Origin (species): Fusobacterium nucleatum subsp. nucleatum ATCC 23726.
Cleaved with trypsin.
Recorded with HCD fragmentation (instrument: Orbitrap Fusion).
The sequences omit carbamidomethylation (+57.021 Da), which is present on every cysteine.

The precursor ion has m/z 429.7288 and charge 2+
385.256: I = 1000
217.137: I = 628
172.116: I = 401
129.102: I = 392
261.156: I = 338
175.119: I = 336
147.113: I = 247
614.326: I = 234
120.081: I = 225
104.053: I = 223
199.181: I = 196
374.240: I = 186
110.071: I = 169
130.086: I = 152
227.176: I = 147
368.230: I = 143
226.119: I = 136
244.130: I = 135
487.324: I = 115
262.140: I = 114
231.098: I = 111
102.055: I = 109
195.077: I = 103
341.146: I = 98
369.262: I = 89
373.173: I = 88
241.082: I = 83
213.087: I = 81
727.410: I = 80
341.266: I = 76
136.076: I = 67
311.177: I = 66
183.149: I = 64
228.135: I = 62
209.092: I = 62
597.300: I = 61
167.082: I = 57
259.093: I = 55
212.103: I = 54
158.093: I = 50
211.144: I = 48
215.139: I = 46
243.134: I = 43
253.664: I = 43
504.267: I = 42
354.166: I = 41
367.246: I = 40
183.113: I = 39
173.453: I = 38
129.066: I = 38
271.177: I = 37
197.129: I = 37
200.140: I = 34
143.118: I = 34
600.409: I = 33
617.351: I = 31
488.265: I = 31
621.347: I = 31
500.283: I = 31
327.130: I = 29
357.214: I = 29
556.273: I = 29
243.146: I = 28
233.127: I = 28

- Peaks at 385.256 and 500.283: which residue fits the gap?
  The gap amounts to 115.027; the matching residue is aspartate (D) at residue mass 115.027.

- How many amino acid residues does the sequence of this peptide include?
  It has 7 residues.

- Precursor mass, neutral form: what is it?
  Taking the proton mass 1.00728 off the m/z and then multiplying by 2 gives 857.443 Da.

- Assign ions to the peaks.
  175.12 = y1; 385.26 = y3; 500.28 = y4; 614.33 = y5; 727.41 = y6; 158.09 = y1-NH3; 271.18 = y2-NH3; 367.25 = y3-H2O; 368.23 = y3-NH3; 597.30 = y5-NH3; 217.14 = a2; 327.13 = int(NDP); 104.05 = immonium M

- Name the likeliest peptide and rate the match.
  1) MINDPLR (confident)

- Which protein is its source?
  BMC domain protein (eutL, D5RF36), residues 5 to 11.